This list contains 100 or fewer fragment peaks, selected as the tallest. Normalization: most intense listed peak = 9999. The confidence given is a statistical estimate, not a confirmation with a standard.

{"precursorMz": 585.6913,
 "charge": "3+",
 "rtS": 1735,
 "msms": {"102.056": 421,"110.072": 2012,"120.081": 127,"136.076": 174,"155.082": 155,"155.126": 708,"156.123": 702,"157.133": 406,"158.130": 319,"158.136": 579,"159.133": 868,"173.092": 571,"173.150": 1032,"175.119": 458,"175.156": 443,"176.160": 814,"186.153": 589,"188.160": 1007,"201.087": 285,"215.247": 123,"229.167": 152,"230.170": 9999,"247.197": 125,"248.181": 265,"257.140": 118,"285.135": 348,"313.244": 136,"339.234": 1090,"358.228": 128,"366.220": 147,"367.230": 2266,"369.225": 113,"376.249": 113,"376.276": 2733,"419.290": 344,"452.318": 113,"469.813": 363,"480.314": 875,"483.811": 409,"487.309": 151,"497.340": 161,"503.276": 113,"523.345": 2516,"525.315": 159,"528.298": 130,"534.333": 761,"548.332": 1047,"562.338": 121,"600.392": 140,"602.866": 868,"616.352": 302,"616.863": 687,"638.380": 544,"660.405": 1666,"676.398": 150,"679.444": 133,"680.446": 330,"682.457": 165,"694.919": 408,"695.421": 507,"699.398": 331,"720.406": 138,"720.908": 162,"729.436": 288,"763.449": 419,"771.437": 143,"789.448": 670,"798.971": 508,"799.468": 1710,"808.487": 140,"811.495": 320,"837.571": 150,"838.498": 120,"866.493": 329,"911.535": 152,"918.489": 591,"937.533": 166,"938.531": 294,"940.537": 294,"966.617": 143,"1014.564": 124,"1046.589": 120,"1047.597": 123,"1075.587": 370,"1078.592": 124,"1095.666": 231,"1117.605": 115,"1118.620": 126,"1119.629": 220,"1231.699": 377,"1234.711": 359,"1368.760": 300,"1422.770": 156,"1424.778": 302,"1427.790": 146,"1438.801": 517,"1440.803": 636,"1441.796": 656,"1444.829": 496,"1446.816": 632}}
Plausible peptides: {"(tmt)-HLK(tmt)EEHFK(tmt)": "99%"}
Theoretical neutral mass: 1754.0448 Da | Precursor error: +4.2 ppm | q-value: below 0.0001 | Species: Mus musculus | Observed mass: 1754.052 Da | Residues whose order the peaks leave open: none
Annotation: immonium E 102.056; immonium H 110.072; immonium F 120.081; cleaved tag 230.170; a1 339.234; b1 367.230; y1 376.276; b3++ 419.290; a2 452.318; b2 480.314; b4++ 483.811; y2 523.345; b5++ 548.332; internal-LK(tmt)E 600.392; internal-K(tmt)EE 616.352; b6++ 616.863; y6++ 638.380; y3 660.405; y7++ 694.919; y7++ 13C 695.421; internal-LK(tmt)EE 729.436; y4-H2O 771.437; y4 789.448; b3 837.571; y5 918.489; b4 966.617; b5 1095.666

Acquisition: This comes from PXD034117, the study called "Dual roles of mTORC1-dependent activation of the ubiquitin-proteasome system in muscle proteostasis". In terms of species, the sample is from Mus musculus. The sample: material: skeletal muscle. Proteolysis was carried out with trypsin. Instrument: Q Exactive HF.